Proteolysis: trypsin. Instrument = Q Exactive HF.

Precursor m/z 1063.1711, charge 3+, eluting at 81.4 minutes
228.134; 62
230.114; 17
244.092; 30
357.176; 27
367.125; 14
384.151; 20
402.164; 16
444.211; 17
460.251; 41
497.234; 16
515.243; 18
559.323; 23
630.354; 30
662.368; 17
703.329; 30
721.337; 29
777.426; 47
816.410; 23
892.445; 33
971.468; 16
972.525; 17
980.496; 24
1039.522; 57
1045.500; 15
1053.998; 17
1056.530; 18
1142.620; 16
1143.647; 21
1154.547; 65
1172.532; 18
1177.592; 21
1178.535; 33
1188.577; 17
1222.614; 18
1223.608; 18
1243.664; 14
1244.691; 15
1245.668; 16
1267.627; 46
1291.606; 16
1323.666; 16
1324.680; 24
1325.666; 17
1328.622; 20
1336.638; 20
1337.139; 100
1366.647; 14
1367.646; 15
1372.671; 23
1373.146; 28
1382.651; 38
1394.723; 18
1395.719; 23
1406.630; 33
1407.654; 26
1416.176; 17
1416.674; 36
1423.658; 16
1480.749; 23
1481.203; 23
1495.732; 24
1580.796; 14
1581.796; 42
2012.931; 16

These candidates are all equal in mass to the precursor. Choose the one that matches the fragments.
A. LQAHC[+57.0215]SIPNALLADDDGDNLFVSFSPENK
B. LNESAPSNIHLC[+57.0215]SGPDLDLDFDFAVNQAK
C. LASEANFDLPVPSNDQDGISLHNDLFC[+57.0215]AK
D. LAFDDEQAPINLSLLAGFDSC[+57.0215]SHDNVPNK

LNESAPSNIHLC[+57.0215]SGPDLDLDFDFAVNQAK, listed as B.

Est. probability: 99%
Peaks accounted for:
y24++: 1337.139
y10: 1154.547
b2: 228.134
y9: 1039.522
y7: 777.426
y11: 1267.627
y4: 460.251
y12: 1382.651
y26++ 13C: 1416.674
y8: 892.445
b13-NH3: 1406.630
internal NE: 244.092
y6: 630.354
b13-H2O++: 703.329
b3: 357.176
y26-NH3++: 1407.654
y13: 1495.732
y5: 559.323
y25++: 1372.671
b12: 1336.638
y24-NH3++: 1328.622
b5: 515.243
y19-H2O++: 1053.998
y26++: 1416.176
b4: 444.211
b5-H2O: 497.234
b13: 1423.658
internal NESA: 402.164
b10-H2O: 1045.500